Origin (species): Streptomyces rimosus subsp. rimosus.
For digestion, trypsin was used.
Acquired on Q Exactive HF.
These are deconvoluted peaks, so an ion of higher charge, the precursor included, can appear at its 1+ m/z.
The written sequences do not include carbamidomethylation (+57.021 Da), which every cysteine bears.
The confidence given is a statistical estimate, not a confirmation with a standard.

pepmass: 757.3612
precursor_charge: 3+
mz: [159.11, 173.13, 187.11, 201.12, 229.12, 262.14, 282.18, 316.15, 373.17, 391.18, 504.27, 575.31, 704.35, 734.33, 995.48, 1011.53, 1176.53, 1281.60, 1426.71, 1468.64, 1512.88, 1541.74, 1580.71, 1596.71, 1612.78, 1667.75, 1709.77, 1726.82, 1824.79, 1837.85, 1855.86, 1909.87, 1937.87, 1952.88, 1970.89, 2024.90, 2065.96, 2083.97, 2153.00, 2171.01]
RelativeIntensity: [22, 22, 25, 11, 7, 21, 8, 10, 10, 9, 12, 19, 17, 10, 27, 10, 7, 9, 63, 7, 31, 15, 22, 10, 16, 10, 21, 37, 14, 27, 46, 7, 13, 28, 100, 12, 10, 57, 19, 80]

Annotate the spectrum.
262.14: y2 | 391.18: y3 | 504.27: y4 | 575.31: y5 | 704.35: y6 | 995.48: y9 | 1426.71: y12 | 1541.74: y13 | 1612.78: y14 | 1726.82: y15 | 1855.86: y16 | 1970.89: y17 | 2083.97: y18 | 2171.01: y19 | 187.11: b2 | 373.17: y3-H2O | 1837.85: y16-H2O | 1952.88: y17-H2O | 2065.96: y18-H2O | 2153.00: y19-H2O | 282.18: b3-H2O | 159.11: a2 | 173.13: internal-SL-CO | 201.12: internal-SL | 229.12: internal-LD | 316.15: internal-SLD

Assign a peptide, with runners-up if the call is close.
VSLDENADFRQPGHEALEDK
How sure: firm, 99%